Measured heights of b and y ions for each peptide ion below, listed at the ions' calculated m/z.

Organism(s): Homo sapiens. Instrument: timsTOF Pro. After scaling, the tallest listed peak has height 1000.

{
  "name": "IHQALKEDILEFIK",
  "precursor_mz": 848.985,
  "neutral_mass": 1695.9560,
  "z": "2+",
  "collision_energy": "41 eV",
  "ms2": [[251.150, 615, "b2"], [379.209, 669, "b3"], [407.265, 608, "y3"], [450.246, 438, "b4"], [536.308, 662, "y4"], [563.330, 1000, "b5"], [649.392, 800, "y5"], [691.425, 569, "b6"], [762.476, 584, "y6"], [877.503, 377, "y7"], [935.495, 615, "b8"], [1006.546, 400, "y8"], [1048.579, 685, "b9"], [1134.641, 485, "y9"], [1161.663, 577, "b10"], [1247.725, 946, "y10"], [1290.705, 615, "b11"], [1318.762, 154, "y11"], [1446.820, 431, "y12"]]
}

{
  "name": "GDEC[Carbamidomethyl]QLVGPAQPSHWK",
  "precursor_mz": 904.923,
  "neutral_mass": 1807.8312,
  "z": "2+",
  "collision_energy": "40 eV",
  "ms2": [[470.251, 748, "y3"], [590.188, 780, "b5"], [654.336, 634, "y5"], [703.272, 1000, "b6"], [802.340, 268, "b7"], [859.361, 829, "b8"], [950.484, 764, "y8"], [1007.506, 886, "y9"], [1106.574, 81, "y10"], [1155.510, 626, "b11"], [1219.658, 837, "y11"], [1476.654, 374, "b14"]]
}

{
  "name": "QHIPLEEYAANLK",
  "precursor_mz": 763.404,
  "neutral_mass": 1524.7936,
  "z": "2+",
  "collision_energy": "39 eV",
  "ms2": [[266.125, 550, "b2"], [379.209, 712, "b3"], [937.463, 1000, "y8"], [1050.547, 213, "y9"], [1081.531, 413, "b9"], [1147.599, 162, "y10"], [1260.683, 625, "y11"], [1397.742, 306, "y12"]]
}

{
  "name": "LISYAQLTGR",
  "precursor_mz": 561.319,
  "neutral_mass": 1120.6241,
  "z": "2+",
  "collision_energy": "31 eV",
  "ms2": [[227.175, 97, "b2"], [232.140, 62, "y2"], [314.207, 65, "b3"], [333.188, 65, "y3"], [446.272, 87, "y4"], [477.271, 53, "b4"], [548.308, 59, "b5"], [574.331, 211, "y5"], [645.368, 458, "y6"], [676.366, 57, "b6"], [808.431, 293, "y7"], [895.463, 1000, "y8"], [1008.547, 63, "y9"]]
}

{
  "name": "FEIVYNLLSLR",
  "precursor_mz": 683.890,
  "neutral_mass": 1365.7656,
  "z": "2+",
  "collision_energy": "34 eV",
  "ms2": [[277.118, 291, "b2"], [375.235, 516, "y3"], [390.202, 147, "b3"], [488.319, 302, "y4"], [489.271, 349, "b4"], [601.403, 167, "y5"], [652.334, 341, "b5"], [715.446, 849, "y6"], [878.509, 1000, "y7"], [879.461, 426, "b7"], [977.578, 535, "y8"], [1090.662, 318, "y9"], [1219.704, 291, "y10"]]
}